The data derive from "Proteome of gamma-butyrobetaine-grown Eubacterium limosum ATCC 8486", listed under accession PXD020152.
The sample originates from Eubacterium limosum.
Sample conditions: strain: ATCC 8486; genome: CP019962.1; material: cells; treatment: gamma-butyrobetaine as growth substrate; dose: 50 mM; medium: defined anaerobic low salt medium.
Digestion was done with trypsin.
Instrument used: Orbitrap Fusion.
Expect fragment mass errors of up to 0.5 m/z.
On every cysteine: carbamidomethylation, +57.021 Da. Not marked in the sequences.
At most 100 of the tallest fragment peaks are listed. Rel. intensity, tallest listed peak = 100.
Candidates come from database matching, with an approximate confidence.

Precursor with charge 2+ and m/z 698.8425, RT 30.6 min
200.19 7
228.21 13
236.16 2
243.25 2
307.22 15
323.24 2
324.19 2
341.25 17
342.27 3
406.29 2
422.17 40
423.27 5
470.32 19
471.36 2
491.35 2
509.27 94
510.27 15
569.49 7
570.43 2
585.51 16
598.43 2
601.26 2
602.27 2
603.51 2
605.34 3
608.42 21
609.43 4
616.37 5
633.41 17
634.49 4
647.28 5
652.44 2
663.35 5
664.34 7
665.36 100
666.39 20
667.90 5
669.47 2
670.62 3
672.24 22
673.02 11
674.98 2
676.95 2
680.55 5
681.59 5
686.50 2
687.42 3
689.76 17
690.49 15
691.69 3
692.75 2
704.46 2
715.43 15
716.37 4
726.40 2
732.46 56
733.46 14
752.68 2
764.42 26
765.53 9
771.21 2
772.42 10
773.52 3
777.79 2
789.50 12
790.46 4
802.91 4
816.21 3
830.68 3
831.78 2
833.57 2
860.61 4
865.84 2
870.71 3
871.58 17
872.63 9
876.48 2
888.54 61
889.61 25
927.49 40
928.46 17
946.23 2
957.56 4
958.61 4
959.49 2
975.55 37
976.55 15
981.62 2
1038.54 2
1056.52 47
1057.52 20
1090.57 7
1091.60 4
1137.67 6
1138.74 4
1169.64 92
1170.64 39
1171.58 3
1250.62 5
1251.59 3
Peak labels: 200.19 (a2+), 228.21 (b2+), 307.22 (y2+), 323.24 (b3-H2O+), 341.25 (b3+), 422.17 (y3+), 423.27 (y3+ isotope), 470.32 (b4+), 471.36 (b4+ isotope), 509.27 (y4+), 510.27 (y4+ isotope), 585.51 (y10++), 605.34 (a5+), 608.42 (y5+), 609.43 (y5+ isotope), 616.37 (b5-NH3+), 633.41 (b5+), 634.49 (b5+ isotope), 647.28 (y6-H2O+), 665.36 (y6+), 666.39 (y6+ isotope), 689.76 (parent-H2O++), 715.43 (b6-NH3+), 716.37 (b6-NH3+ isotope), 732.46 (b6+), 733.46 (b6+ isotope), 764.42 (y7+), 765.53 (y7+ isotope), 772.42 (b7-NH3+), 773.52 (b7-NH3+ isotope), 789.50 (b7+), 790.46 (b7+ isotope), 871.58 (b8-NH3+), 872.63 (b8-NH3+ isotope), 888.54 (b8+), 889.61 (b8+ isotope), 927.49 (y8+), 928.46 (y8+ isotope), 957.56 (b9-H2O+), 958.61 (b9-NH3+), 959.49 (b9-NH3+ isotope), 975.55 (b9+), 976.55 (b9+ isotope), 1038.54 (y9-H2O+), 1056.52 (y9+), 1057.52 (y9+ isotope), 1090.57 (b10+), 1091.60 (b10+ isotope), 1169.64 (y10+), 1170.64 (y10+ isotope), 1250.62 (b11+), 1251.59 (b11+ isotope)
Best candidate: NILEYVGVSDCK (99%)
Modified residues: only the fixed ones | Elemental formula: C60H97N15O21S | Theoretical neutral mass: 1395.6704 Da | Error: +0.0 ppm | Cleavages seen: 10 of 11 | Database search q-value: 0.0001 | Order not shown by the fragments: N1-I2